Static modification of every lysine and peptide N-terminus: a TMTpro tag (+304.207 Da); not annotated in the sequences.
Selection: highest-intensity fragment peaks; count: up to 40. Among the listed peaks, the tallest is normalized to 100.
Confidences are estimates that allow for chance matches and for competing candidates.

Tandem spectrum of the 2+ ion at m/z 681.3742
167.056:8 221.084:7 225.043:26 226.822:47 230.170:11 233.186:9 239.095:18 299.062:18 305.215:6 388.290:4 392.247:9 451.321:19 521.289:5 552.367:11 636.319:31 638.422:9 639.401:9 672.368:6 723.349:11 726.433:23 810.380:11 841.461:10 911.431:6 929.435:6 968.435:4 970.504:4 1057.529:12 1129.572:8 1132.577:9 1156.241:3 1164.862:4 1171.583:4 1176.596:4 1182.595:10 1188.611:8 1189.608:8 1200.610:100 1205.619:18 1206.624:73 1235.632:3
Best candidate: SEDSSTK [0.99]
Molecular formula: C44[13C]14H98N10[15N]4O22
Monoisotopic mass: 1360.7331 Da
Intensity explained: 27%
Bonds covered: 6 of 6
From protein: enoyl-CoA hydratase (Bd1836, Q6MM12)
Position in protein: 127-133
Neutral mass: 1360.734 Da
Peptide ends: one end was not made by the enzyme
Residues the ladder does not order: none
Explained peaks:
mz,ion
305.22,whole tag
392.25,b1
451.32,y1
521.29,b2
552.37,y2
636.32,b3
639.40,y3
672.37,p-H2O++
723.35,b4
726.43,y4
810.38,b5
841.46,y5
911.43,b6
970.50,y6

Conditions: Cleavage enzyme: trypsin. The instrument used was Orbitrap Fusion Lumos.